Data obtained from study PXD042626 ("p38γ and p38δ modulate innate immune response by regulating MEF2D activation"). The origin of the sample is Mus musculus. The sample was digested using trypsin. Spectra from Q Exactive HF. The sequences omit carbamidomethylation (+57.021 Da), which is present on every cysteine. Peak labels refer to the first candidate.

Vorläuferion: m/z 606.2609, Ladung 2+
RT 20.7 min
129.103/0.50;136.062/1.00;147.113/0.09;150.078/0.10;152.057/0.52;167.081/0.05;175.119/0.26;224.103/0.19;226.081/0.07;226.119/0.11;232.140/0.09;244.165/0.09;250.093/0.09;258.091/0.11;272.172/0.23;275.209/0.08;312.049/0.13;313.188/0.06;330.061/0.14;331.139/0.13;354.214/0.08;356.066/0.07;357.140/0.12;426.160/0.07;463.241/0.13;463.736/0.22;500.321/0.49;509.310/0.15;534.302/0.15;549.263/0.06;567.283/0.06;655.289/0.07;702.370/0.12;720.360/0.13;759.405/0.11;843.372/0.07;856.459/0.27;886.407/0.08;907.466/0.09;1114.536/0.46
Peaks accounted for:
147.113  y1+ +K
275.209  y2+ +K
500.321  y4+ +PQ
702.370  y6+ +SD
759.405  y7+ +G
856.459  y8+ +P
356.066  b3+ +MGS(ph)
129.103  y1-H2O+
463.241  y9-H3PO4++
258.091  b3-H3PO4+
354.214  internal PQK
357.140  internal PGSD
Best candidate: MGS(ph)PGSDPQKK (99%)
PTMs: phosphorylation on S3
Molecular formula: C46H79N14O20PS
Share of listed intensity explained: 31%
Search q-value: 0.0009
Protein match: NHS-like protein 3 (Nhsl3, A2A7S8)
Protein positions: 1001-1011
Protein's organism: Mus musculus
Stretches of unproven order: M1-S3, S6-D7, P8-Q9